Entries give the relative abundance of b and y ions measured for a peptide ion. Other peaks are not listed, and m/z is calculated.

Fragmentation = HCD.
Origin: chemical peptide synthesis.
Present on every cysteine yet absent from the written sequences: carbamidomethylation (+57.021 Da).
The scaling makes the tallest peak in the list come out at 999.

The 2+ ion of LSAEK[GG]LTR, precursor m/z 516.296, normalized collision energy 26
```
175.119=190 [y1]
201.123=470 [b2]
272.160=40 [b3]
276.167=360 [y2]
316.198=30 [y4²⁺]
380.719=100 [y5²⁺]
389.251=290 [y3]
401.203=80 [b4]
416.238=949 [y6²⁺]
459.754=989 [y7²⁺]
631.389=460 [y4]
643.341=120 [b5]
756.425=110 [b6]
760.431=440 [y5]
831.468=999 [y6]
857.473=60 [b7]
918.500=719 [y7]
```

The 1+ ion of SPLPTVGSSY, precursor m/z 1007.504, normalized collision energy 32
```
182.081=10 [y1]
185.092=120 [b2]
269.113=60 [y2]
298.176=350 [b3]
356.145=20 [y3]
395.229=60 [b4]
413.167=30 [y4]
496.277=140 [b5]
512.235=170 [y5]
595.345=120 [b6]
613.283=50 [y6]
652.366=50 [b7]
710.336=999 [y7]
739.398=40 [b8]
823.420=80 [y8]
826.430=20 [b9]
920.472=10 [y9]
```

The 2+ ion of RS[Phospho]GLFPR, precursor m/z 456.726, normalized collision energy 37
```
175.119=999 [y1]
272.172=729 [y2]
324.107=200 [b2]
419.240=350 [y3]
494.212=230 [b4]
532.324=200 [y4]
589.346=839 [y5]
641.281=140 [b5]
```

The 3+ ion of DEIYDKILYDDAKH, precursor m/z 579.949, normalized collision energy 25
```
156.077=240 [y1]
235.622=20 [y4²⁺]
245.077=829 [b2]
284.172=20 [y2]
293.135=20 [y5²⁺]
355.209=40 [y3]
358.161=170 [b3]
374.667=120 [y6²⁺]
431.209=70 [y7²⁺]
439.219=10 [b7²⁺]
470.236=70 [y4]
521.224=20 [b4]
551.798=90 [y9²⁺]
585.263=200 [y5]
609.312=190 [y10²⁺]
636.251=30 [b5]
690.843=999 [y11²⁺]
747.385=739 [y12²⁺]
764.346=50 [b6]
861.410=120 [y7]
877.430=160 [b7]
974.494=50 [y8]
990.514=90 [b8]
```

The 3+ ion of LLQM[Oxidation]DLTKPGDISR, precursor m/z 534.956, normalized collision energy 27
```
175.119=10 [y1]
227.175=250 [b2]
262.151=10 [y2]
322.672=230 [y6²⁺]
355.234=50 [b3]
375.235=80 [y3]
386.719=90 [y7²⁺]
437.243=80 [y8²⁺]
490.262=10 [y4]
493.785=80 [y9²⁺]
502.269=10 [b4]
547.283=50 [y5]
551.299=170 [y10²⁺]
617.296=30 [b5]
624.816=420 [y11²⁺]
644.336=470 [y6]
688.846=999 [y12²⁺]
730.380=20 [b6]
745.388=390 [y13²⁺]
772.431=40 [y7]
831.428=20 [b7]
873.479=40 [y8]
986.563=20 [y9]
1101.590=20 [y10]
```

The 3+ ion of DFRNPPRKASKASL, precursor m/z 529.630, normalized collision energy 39
```
132.102=529 [y1]
219.134=999 [y2]
263.103=50 [b2]
290.171=40 [y3]
419.204=160 [b3]
479.296=30 [y9²⁺]
506.278=70 [b8²⁺]
533.247=360 [b4]
541.796=70 [b9²⁺]
585.312=240 [b10²⁺]
649.360=929 [b11²⁺]
662.894=80 [y12²⁺]
684.878=370 [b12²⁺]
728.394=120 [b13²⁺]
883.453=40 [b7]
```

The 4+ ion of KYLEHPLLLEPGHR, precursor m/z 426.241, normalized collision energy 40
```
156.593=50 [y2²⁺]
175.119=529 [y1]
185.103=10 [y3²⁺]
233.630=340 [y4²⁺]
312.178=180 [y2]
336.179=70 [b5²⁺]
369.199=639 [y3]
384.706=120 [b6²⁺]
405.250=20 [b3]
433.239=60 [y11³⁺]
441.248=200 [b7²⁺]
466.252=999 [y4]
497.790=70 [b8²⁺]
534.292=40 [b4]
595.295=60 [y5]
671.351=350 [b5]
708.379=60 [y6]
768.404=20 [b6]
821.463=40 [y7]
881.488=50 [b7]
934.547=10 [y8]
994.572=30 [b8]
1031.600=20 [y9]
```

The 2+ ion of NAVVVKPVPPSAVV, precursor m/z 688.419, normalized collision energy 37
```
118.086=40 [y1]
186.087=509 [b2]
217.155=190 [y2]
285.156=999 [b3]
384.224=430 [b4]
452.784=20 [b9²⁺]
472.277=60 [y5]
483.293=120 [b5]
569.329=729 [y6]
580.345=50 [b12²⁺]
611.388=20 [b6]
708.440=60 [b7]
765.451=30 [y8]
807.509=170 [b8]
893.545=60 [y9]
904.561=10 [b9]
992.614=30 [y10]
1088.646=10 [b11]
1091.682=60 [y11]
1159.683=60 [b12]
```

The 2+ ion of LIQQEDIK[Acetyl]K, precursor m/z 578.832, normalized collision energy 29
```
147.113=260 [y1]
227.175=490 [b2]
317.218=539 [y2]
355.234=190 [b3]
430.302=260 [y3]
465.748=360 [y7²⁺]
483.293=30 [b4]
522.290=130 [y8²⁺]
545.329=350 [y4]
612.335=30 [b5]
674.372=539 [y5]
727.362=40 [b6]
802.430=719 [y6]
840.446=20 [b7]
930.489=999 [y7]
1010.552=20 [b8]
1043.573=130 [y8]
```